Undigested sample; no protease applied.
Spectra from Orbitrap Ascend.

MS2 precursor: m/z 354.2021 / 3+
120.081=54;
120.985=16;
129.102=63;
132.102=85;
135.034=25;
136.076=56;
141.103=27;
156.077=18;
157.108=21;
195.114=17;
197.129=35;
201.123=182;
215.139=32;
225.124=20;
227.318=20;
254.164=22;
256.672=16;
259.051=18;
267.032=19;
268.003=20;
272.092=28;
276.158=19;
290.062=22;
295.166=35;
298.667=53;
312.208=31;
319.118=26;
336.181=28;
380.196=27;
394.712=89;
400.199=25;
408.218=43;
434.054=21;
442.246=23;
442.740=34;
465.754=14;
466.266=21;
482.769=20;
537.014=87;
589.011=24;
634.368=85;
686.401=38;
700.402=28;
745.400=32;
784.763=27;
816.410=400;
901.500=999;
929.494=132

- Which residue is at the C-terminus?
  The residue is leucine or isoleucine (L/I).

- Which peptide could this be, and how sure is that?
  RPADRYGLL - 0.99

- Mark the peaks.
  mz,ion
132.102,y1
136.076,imm. Y
254.164,b2
298.667,b5^2
380.196,b6^2
400.199,b7-NH3^2
816.410,b7
901.500,a8
929.494,b8

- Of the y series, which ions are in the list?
  y1.

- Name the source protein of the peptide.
  Myb-binding protein 1A (MYBBP1A, Q9BQG0), residues 21 to 29.

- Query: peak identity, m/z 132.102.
  m/z 132.102, ion y1, the last residue (L), charge 1+.

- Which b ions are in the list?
  b2, b5, b6, b7 and b8.